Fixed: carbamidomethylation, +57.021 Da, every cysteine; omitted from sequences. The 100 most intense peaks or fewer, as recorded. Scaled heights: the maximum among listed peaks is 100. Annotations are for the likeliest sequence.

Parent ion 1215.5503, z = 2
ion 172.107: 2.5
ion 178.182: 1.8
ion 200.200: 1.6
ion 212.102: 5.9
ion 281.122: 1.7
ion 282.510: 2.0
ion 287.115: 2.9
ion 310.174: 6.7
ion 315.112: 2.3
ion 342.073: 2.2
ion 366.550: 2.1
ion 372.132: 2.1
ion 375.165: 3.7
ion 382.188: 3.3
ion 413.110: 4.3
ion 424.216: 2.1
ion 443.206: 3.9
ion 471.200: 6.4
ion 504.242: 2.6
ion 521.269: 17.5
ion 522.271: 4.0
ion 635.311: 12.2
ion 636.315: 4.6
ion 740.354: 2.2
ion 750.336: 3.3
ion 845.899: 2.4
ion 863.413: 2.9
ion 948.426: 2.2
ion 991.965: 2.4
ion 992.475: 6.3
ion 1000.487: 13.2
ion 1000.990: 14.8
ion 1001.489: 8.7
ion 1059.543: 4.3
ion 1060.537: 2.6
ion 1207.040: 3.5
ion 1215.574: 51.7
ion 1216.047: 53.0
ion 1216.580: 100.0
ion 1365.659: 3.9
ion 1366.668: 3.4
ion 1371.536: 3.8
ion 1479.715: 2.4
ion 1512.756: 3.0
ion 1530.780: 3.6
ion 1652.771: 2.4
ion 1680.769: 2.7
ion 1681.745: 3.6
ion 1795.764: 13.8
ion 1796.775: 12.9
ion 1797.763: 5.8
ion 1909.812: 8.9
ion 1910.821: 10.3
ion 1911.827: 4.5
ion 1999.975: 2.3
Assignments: nothing assigned
Rank 1: unknown
Observed mass: 2429.086 Da

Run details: The sample was sourced from Homo sapiens. Sample details: material: retinal pigment epithelium, organelle-enriched fraction; clinical group: early AMD (Minnesota Grading System stage 2). Protein digestion was performed with trypsin. The mass spectrometer used for acquisition was Orbitrap Fusion Lumos.